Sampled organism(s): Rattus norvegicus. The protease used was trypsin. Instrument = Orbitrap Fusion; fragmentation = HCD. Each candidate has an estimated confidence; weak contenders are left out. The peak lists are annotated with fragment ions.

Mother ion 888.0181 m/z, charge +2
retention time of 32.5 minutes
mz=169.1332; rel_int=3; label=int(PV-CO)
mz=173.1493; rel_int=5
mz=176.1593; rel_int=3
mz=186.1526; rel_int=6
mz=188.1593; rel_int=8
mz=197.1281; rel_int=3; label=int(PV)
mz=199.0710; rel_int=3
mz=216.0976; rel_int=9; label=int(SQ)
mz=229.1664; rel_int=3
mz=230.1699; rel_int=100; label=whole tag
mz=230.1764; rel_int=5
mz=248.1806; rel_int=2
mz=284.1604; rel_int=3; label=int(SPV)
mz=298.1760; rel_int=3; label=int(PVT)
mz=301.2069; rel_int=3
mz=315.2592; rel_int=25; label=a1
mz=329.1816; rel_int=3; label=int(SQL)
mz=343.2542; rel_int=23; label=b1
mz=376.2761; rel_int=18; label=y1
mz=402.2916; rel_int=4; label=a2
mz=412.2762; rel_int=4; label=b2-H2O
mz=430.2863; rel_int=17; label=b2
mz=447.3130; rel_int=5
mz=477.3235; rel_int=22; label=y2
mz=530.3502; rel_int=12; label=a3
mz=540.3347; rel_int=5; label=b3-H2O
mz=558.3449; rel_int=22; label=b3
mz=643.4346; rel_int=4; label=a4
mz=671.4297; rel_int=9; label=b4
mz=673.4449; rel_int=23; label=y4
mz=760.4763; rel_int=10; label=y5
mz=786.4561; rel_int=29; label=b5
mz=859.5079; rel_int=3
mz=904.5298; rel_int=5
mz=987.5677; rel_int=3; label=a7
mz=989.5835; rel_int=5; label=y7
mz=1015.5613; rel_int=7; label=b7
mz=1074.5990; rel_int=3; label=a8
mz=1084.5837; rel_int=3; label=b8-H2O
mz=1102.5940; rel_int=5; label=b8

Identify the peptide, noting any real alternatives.
[+229.1629]-ISQLDTQSPVTK[+229.1629], probability 99%